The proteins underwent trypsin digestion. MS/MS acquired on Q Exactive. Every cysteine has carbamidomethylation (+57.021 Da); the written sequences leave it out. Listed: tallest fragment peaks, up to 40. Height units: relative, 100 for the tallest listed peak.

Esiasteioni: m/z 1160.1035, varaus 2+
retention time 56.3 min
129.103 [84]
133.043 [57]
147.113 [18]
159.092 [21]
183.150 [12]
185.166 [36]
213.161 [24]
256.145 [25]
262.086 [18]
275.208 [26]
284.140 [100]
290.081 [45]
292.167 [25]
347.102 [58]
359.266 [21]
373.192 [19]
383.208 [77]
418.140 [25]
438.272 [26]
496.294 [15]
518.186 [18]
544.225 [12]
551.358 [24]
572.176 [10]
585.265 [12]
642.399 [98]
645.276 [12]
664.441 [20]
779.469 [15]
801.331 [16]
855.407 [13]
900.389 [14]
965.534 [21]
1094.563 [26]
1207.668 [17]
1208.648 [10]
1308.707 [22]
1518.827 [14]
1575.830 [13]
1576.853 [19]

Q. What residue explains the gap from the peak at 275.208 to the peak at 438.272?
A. For a gap of 163.064, the match is tyrosine (Y), with residue mass 163.063.

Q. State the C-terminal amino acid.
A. Lysine (K).

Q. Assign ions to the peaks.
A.
* 129.103 = y1-H2O
* 133.043 = immonium C(cam)
* 147.113 = y1
* 185.166 = a2
* 213.161 = b2
* 275.208 = y2
* 347.102 = internal CEG
* 373.192 = b3
* 418.140 = internal CEGA
* 438.272 = y3
* 551.358 = y4
* 664.441 = y5
* 779.469 = y6
* 965.534 = y8
* 1207.668 = y10
* 1308.707 = y11

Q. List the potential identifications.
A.
1) LVCEGANGPITLEADDILYKK	99%